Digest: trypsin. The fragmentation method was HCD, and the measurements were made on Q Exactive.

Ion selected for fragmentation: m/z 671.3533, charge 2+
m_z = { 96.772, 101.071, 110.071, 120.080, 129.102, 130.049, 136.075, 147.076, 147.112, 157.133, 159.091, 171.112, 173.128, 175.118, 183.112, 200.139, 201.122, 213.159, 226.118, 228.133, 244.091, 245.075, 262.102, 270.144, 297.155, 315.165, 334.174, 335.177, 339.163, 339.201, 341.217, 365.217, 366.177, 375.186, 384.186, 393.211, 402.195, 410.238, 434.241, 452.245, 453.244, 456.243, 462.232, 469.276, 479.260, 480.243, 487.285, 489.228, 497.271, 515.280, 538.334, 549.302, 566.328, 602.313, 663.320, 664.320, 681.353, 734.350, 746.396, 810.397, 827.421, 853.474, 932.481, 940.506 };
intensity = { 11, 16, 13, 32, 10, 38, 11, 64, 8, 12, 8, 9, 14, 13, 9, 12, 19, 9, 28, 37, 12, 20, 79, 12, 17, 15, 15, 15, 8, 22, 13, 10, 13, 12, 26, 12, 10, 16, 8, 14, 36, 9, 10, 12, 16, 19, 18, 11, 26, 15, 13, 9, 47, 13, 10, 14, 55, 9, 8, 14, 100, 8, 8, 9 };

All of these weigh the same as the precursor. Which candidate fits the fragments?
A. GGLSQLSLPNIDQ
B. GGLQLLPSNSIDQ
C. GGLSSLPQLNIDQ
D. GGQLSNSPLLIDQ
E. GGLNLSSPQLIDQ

C fits best. Ion types: b and y; matched: 7 for A, 5 for B, 12 for C, 3 for D and 4 for E.

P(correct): 99%
Peak identities: y1 at 147.076 | y2 at 262.102 | y3 at 375.186 | y4 at 489.228 | y5 at 602.313 | y7 at 827.421 | y8 at 940.506 | b3 at 228.133 | b4 at 315.165 | b5 at 402.195 | b6 at 515.280 | b9 at 853.474 | y1-NH3 at 130.049 | y2-H2O at 244.091 | y2-NH3 at 245.075 | y7-NH3 at 810.397 | b4-H2O at 297.155 | b5-H2O at 384.186 | b6-H2O at 497.271 | a3 at 200.139 | a6 at 487.285 | internal GL at 171.112 | internal LS-CO at 173.128 | internal LS-H2O at 183.112 | internal LS at 201.122 | internal PQ at 226.118 | internal LPQ at 339.201 | internal LNI at 341.217 | internal PQLN at 453.244 | internal LNID at 456.243 | internal QLNI at 469.276 | internal PQLNI at 566.328 | internal PQLNID at 681.353 | imm Q at 101.071